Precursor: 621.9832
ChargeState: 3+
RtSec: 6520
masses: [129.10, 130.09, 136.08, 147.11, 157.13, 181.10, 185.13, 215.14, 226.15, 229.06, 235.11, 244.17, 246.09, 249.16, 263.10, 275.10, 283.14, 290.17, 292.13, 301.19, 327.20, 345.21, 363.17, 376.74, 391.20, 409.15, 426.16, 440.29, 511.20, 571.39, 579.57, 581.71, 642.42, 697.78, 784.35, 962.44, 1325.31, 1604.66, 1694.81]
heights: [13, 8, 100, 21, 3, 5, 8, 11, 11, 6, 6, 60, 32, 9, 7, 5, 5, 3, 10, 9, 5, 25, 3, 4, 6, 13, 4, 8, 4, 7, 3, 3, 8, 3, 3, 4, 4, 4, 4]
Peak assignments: y1 at 147.11 | y2 at 244.17 | y3 at 345.21 | y5 at 571.39 | y6 at 642.42 | b2 at 246.09 | b3 at 409.15 | y1-H2O at 129.10 | y1-NH3 at 130.09 | y2-H2O at 226.15 | y3-H2O at 327.20 | y4-H2O at 440.29 | y7-H2O++ at 376.74 | b2-NH3 at 229.06 | AL-CO internal at 157.13 | AL internal at 185.13 | LT internal at 215.14 | FD-CO internal at 235.11 | FD internal at 263.10 | YQ internal at 292.13 | YQA internal at 363.17 | NYL internal at 391.20 | DFY internal at 426.16 | imm Y at 136.08
Shortlist: {"MNYLFDFYQALLTPK": "99%"}
Calculated mass: 1862.9277 Da | Mass error: +0.0 ppm | Intensity explained: 85% | Backbone bonds with an ion: 7 of 14 | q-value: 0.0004 | Source protein: UPF0122 protein BG04_1133 (BG04_1133, A0A0B6AMU6) | Position in protein: 8-22 | Organism: Priestia megaterium

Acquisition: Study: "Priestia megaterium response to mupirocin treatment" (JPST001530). Taxonomy: Priestia megaterium NBRC 15308 = ATCC 14581. The sample: strain: NBRC 15308 (ATCC 14581). Proteins were proteolysed with trypsin. The spectra were recorded on Q Exactive.